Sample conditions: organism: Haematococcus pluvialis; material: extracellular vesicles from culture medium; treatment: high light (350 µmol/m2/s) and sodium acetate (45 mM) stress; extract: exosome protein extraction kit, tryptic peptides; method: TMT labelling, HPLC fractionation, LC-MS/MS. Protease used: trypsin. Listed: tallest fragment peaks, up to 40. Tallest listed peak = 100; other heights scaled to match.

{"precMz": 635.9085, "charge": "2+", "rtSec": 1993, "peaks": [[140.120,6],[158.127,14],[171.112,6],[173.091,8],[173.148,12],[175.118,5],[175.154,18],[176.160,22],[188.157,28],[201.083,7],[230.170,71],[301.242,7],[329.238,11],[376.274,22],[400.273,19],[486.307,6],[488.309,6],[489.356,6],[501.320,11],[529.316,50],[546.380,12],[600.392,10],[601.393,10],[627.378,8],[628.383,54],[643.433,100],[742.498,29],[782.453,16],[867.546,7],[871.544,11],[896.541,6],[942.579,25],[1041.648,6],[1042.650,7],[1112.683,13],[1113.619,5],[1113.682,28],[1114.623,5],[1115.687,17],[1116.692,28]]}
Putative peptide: [+229.1629]-VAEVPGIK[+229.1629] [99%]
Modifications: a TMT 6/10/11-plex tag on the N-terminus and a TMT 6/10/11-plex tag on K8
Elemental formula: C53[13C]8H105N11[15N]2O15
Precursor error: -3.0 ppm
Cleavages seen: 7 of 7
Order not shown by the fragments: none
Fragment ions: y1 376.274, y2 489.356, y3 546.380, y4 643.433, y5 742.498, y6 871.544, y7 942.579, b1 329.238, b2 400.273, b3 529.316, b4 628.383, b6 782.453, a1 301.242, a3 501.320, a4 600.392, internal GI 171.112, intact tag 230.170